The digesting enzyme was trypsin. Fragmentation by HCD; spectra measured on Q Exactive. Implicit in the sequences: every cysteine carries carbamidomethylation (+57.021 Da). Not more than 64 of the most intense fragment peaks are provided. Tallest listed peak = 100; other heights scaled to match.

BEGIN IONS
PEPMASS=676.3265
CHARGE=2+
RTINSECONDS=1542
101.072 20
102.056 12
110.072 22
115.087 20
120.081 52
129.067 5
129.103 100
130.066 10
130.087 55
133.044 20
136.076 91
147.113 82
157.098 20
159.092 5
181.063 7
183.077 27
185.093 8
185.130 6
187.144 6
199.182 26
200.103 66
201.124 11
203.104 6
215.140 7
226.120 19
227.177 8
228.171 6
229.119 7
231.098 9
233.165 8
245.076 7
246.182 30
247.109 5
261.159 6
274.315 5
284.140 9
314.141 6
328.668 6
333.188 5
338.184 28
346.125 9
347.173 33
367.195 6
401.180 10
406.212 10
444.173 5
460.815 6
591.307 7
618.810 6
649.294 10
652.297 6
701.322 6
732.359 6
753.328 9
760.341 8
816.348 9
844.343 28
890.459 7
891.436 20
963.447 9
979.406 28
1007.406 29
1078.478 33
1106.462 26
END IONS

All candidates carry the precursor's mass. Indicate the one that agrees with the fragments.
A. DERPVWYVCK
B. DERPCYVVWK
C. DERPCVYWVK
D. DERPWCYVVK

D, DERPWCYVVK.

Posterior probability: 0.99
Fragment annotation: 102.056 [immonium E], 129.103 [y1-H2O], 130.087 [y1-NH3], 133.044 [immonium C(cam)], 136.076 [immonium Y], 147.113 [y1], 159.092 [immonium W], 228.171 [y2-H2O], 245.076 [b2], 246.182 [y2], 401.180 [b3], 444.173 [internal-PWC], 618.810 [y9^2+], 816.348 [a6], 844.343 [b6], 979.406 [a7], 1007.406 [b7], 1078.478 [a8], 1106.462 [b8]